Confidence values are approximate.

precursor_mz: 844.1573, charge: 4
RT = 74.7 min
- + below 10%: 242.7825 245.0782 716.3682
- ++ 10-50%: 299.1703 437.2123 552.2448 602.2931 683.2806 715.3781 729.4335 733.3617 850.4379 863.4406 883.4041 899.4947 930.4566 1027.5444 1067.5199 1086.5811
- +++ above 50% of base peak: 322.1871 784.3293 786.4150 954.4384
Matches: {"KKMDLIDLEDETIDAEVM[+15.9949]NSLAVTMDDFR": "90%"}
Modified residues: oxidation on M18
Elemental formula: C142H233N35O53S3
Calculated mass: 3372.5775 Da
Intensity explained: 73%
Bond coverage: 12 of 28
Organism: Mus musculus
Measured neutral mass: 3372.600 Da
Residues the ladder does not order: K1-I6, D7-E9, D10-T12, I13-E16, V17-S20, F28-R29
Ions assigned:
mz,ion
245.0782,int ED
322.1871,y2
437.2123,y3
552.2448,y4
683.2806,y5
716.3682,b12^2
729.4335,b6
784.3293,y6
883.4041,y7
930.4566,b16^2
954.4384,y8
1067.5199,y9
1086.5811,b9

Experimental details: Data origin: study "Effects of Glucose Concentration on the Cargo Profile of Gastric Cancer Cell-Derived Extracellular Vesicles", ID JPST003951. Organism: Mus musculus. EVs isolated from conditioned media of GAN-KP cells; proteins analysed by LC-MS/MS on a Q Exactive and searched against SwissProt Mus musculus. Conditions of this sample: strain: GAN-KP gastric cancer cells; material: extracellular vesicles from conditioned medium. Digestion of the proteins employed trypsin. Tandem mass spectra were obtained on Q Exactive.